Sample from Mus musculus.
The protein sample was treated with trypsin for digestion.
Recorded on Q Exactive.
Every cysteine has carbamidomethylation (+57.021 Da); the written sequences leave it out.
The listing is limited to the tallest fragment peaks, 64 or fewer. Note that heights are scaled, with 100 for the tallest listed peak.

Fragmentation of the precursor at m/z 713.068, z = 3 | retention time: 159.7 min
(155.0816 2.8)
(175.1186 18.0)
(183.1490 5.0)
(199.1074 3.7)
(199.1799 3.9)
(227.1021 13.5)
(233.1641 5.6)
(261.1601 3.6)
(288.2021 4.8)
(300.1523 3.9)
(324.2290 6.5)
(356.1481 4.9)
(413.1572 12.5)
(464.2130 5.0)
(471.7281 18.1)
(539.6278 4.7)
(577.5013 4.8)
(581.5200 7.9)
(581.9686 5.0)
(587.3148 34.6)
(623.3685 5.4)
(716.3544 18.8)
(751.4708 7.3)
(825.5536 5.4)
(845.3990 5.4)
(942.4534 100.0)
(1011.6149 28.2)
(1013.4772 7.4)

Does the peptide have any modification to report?
The answer is no.

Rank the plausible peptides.
FLKPLLIGELAPEEPSLDR, probability 0.99

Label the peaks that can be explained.
- 942.4534: y(8)
- 587.3148: y(5)
- 1011.6149: b(9)
- 716.3544: y(6)
- 471.7281: y(8)²⁺
- 175.1186: y(1)
- 227.1021: internal PE
- 1013.4772: y(9)
- 324.2290: internal PLL
- 233.1641: a(2)
- 845.3990: y(7)
- 825.5536: b(7)
- 300.1523: internal IGE
- 199.1074: internal PE-CO
- 261.1601: b(2)

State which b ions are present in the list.
b2, b7 and b9.

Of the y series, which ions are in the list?
y1, y5, y6, y7, y8 and y9.

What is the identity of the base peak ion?
The peak at m/z 942.4534 belongs to y(8), i.e. the last 8 residues (PEEPSLDR), charge 1+.